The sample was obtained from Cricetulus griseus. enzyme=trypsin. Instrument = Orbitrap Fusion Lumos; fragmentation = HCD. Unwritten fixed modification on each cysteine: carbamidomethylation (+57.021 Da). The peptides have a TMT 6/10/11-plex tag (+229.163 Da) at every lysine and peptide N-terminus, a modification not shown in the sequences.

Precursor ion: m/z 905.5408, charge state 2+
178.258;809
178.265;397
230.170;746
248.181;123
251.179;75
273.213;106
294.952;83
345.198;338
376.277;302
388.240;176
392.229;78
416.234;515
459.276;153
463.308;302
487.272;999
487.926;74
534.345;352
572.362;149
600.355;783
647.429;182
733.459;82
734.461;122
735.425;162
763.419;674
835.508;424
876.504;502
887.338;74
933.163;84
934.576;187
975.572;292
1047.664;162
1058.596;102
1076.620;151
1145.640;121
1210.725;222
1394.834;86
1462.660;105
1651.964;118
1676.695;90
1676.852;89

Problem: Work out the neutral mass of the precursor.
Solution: Mass (neutral) 1809.067 Da, computed as (m/z − 1.00728) × 2.

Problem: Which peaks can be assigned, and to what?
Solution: y1 = 376.277 | y2 = 463.308 | y3 = 534.345 | y4 = 647.429 | y5 = 734.461 | y6 = 835.508 | y7 = 934.576 | y8 = 1047.664 | y9 = 1210.725 | b1 = 345.198 | b2 = 416.234 | b3 = 487.272 | b4 = 600.355 | b5 = 763.419 | b6 = 876.504 | b7 = 975.572 | b8 = 1076.620 | b9-H2O = 1145.640 | a2 = 388.240 | a3 = 459.276 | a4 = 572.362 | a5 = 735.425 | whole tag = 230.170

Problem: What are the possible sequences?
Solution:
1. DAAIYLVTSLASK - 99%

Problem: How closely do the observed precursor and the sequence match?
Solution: A theoretical m/z of 905.5399 puts the error at +0.9 ppm.